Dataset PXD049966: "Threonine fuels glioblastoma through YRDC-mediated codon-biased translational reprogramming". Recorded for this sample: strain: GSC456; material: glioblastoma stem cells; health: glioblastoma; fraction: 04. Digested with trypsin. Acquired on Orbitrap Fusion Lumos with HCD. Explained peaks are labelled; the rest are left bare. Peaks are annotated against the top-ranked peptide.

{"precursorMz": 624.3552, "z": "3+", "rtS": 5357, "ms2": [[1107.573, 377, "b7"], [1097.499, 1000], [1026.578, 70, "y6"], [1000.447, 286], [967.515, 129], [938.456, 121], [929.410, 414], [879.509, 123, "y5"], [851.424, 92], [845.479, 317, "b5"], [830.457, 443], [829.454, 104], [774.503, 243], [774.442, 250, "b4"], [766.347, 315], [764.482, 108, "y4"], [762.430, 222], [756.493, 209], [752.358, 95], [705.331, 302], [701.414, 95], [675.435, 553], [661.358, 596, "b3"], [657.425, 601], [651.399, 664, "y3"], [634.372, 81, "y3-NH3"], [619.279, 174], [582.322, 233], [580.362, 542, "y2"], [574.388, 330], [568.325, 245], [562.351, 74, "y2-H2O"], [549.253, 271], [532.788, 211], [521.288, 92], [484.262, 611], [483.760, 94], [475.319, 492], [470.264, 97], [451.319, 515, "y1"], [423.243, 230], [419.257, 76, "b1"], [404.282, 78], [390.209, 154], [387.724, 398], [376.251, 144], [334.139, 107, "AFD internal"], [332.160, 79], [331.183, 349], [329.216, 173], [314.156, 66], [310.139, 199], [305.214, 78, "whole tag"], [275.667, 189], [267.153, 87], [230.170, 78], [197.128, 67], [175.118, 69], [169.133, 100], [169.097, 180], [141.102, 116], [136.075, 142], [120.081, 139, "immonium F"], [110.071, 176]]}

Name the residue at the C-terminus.
Lysine, i.e. K.

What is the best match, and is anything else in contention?
1) [TMTpro]-NNQLAFDIAEK[TMTpro]: 0.99

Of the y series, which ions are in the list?
y1, y2, y3, y4, y5 and y6.